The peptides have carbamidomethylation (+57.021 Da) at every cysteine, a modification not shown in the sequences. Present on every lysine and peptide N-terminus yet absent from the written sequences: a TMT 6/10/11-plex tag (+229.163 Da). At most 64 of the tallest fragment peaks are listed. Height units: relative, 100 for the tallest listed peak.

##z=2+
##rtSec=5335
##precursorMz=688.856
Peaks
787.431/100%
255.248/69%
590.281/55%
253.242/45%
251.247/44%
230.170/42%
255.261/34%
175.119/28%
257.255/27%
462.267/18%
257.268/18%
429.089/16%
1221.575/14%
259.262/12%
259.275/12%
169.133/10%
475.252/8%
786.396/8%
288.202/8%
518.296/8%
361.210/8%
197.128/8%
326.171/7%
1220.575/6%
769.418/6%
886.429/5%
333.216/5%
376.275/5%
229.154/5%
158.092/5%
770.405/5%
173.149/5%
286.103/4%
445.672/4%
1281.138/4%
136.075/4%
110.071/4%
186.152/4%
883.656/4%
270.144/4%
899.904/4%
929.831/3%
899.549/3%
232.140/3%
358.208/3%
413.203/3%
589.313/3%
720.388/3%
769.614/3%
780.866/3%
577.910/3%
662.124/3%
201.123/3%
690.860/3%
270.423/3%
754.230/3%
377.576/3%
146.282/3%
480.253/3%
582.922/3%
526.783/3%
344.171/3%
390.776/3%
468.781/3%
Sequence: MNDPVESSLR [very strong]
Modified residues: only the fixed ones; Molecular formula: C54[13C]4H98N15[15N]O20S; Calculated mass: 1375.6969 Da; Backbone bonds with an ion: 7 of 9; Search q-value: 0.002; From protein: Ankyrin 3 (ANK3, A0A3Q2CIT4); Position in protein: 1323-1332; Protein's organism: Cyprinodon variegatus; Observed mass: 1375.697 Da; Order not fixed by the main ion series: P4-V5
Labelled peaks: 787.431: y7 | 590.281: b3 | 230.170: tag ion | 175.119: y1 | 462.267: y4 | 475.252: b2 | 786.396: b5 | 288.202: y2 | 361.210: b1 | 326.171: internal PVE | 769.418: y7-H2O | 333.216: a1 | 158.092: y1-NH3 | 770.405: y7-NH3 | 358.208: y3-NH3 | 413.203: internal PVES

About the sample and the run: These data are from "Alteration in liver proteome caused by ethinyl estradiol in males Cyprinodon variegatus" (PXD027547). Sample source (organism): Cyprinodon variegatus. The sample: run type: fraction series; material: liver; sex: male; TMT mix: 5 ethinyl estradiol 100 ng/L pools and 5 solvent control (DMSO) pools; time: 7 days exposure. Proteolysis was carried out with trypsin. Instrument used: LTQ Orbitrap Elite.